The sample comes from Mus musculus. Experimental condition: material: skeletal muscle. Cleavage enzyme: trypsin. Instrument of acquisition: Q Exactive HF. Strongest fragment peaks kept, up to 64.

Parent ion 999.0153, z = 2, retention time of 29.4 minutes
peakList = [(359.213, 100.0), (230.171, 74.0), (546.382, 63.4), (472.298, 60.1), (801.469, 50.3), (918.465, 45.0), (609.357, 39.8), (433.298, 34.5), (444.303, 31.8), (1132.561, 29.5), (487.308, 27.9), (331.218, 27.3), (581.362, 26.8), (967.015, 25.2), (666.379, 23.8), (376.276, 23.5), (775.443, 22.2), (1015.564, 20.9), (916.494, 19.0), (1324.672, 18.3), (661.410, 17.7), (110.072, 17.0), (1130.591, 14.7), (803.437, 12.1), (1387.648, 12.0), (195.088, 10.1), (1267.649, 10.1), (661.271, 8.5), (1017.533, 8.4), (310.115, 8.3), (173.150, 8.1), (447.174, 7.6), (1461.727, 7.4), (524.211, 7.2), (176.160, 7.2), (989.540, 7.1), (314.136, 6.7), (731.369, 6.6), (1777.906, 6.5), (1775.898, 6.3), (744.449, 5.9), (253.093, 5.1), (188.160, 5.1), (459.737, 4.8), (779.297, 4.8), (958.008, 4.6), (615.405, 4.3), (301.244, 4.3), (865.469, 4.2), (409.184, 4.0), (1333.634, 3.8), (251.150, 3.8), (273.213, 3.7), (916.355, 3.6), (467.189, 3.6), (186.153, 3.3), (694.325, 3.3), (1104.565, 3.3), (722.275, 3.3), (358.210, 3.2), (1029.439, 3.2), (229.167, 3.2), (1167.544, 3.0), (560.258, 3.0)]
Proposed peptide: [TMT6plex]-EIHGHDVDGM[Oxidation]DLGK[TMT6plex] (confidence 99%)
Modifications: a TMT 6/10/11-plex tag on the N-terminus, oxidation on M10 and a TMT 6/10/11-plex tag on K14; Chemical formula: C79[13C]8H139N21[15N]2O28S; Theoretical neutral mass: 1996.0090 Da; Precursor error: +3.5 ppm; Share of listed intensity explained: 86%; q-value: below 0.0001; Protein match: Myozenin-2 (Myoz2, Q9JJW5); Protein's organism: Mus musculus; Neutral mass: 1996.016 Da; Residues the ladder does not order: G9-M10
Ion assignments: b1 = 359.213; intact tag = 230.171; y3 = 546.382; b2 = 472.298; y6-CH4SO = 801.469; b6 = 918.465; b3 = 609.357; y2 = 433.298; a2 = 444.303; b8 = 1132.561; a1 = 331.218; a3 = 581.362; prec-CH4SO^2 = 967.015; b4 = 666.379; y1 = 376.276; a5 = 775.443; y8-CH4SO = 1015.564; y7-CH4SO = 916.494; y11-CH4SO = 1324.672; y4 = 661.410; immonium H = 110.072; y9-CH4SO = 1130.591; b5 = 803.437; b11-CH4SO = 1387.648; internal HG = 195.088; y10-CH4SO = 1267.649; b7 = 1017.533; internal GHD = 310.115; internal HGHD = 447.174; y12-CH4SO = 1461.727; a7 = 989.540; y5-CH4SO = 744.449; internal HD = 253.093; y6 = 865.469; internal GHDV = 409.184; internal IH = 251.150; internal HDVD = 467.189; a8 = 1104.565